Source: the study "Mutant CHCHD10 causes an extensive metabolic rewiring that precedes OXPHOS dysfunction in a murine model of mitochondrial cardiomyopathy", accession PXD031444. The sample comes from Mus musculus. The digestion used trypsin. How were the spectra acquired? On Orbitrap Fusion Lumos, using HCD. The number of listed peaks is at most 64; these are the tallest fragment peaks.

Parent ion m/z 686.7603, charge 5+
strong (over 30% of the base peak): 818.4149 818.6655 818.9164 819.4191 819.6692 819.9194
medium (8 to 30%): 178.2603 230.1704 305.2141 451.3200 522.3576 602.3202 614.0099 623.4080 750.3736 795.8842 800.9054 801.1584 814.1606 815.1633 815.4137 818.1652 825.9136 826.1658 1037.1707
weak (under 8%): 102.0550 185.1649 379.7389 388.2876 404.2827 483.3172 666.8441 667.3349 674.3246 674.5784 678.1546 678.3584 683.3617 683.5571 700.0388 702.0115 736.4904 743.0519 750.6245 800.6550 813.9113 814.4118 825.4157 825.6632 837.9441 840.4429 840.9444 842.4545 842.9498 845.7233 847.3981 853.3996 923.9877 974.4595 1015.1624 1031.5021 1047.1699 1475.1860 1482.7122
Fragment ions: 102.0550 immonium E, 305.2141 tag ion, 404.2827 b1, 451.3200 y1, 483.3172 b3^2, 522.3576 y2, 602.3202 y8^2, 614.0099 b10^3, 623.4080 y3, 666.8441 y9^2, 700.0388 b12^3, 702.0115 y15^3, 736.4904 y4, 743.0519 b13^3, 795.8842 y11^2, 853.3996 y12^2, 974.4595 y14^2
Proposed peptide: (+304.21)-VK(+304.21)EMTERLEDEEEMNAELTAK(+304.21) plus a sodium ion in place of a proton (+21.982 Da), site not determined
Confidence: 0.90